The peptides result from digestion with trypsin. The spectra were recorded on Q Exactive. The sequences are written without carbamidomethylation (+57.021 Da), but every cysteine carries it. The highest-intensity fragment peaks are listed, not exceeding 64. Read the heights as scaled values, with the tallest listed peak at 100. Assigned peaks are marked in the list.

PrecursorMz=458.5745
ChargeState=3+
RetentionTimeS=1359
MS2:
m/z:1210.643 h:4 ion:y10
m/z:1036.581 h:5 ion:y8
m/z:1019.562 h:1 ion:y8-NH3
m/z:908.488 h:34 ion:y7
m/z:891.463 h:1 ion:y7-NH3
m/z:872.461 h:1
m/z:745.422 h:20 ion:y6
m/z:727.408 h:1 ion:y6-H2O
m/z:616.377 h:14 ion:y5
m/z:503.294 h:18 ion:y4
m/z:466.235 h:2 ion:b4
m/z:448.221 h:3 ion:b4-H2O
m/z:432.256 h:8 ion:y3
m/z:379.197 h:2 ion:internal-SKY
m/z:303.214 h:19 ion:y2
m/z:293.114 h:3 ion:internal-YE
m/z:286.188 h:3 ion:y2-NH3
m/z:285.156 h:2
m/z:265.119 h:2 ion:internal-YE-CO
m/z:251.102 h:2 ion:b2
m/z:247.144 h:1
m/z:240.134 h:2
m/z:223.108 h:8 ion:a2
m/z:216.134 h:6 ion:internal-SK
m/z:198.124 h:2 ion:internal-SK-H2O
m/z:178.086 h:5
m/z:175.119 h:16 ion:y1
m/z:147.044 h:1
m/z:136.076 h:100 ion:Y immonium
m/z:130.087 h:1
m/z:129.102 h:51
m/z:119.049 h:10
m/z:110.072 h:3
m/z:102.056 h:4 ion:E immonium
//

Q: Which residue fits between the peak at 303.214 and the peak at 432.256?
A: Peak-to-peak difference 129.042; matches glutamate (E), residue mass 129.043.

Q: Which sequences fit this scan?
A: YSSKYELAEKR (99%)

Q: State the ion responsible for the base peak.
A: m/z 136.076 is Y immonium: the immonium ion of tyrosine.

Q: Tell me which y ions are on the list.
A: y1, y2, y3, y4, y5, y6, y7, y8 and y10.

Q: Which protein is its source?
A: Iron-containing alcohol dehydrogenase (FUT82_07395, A0AAE6IT57, Treponema phagedenis), residues 295 to 305; it is shared, with other genes numbering 1.

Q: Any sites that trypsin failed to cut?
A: Number missed: 2, directly after K4 and K10.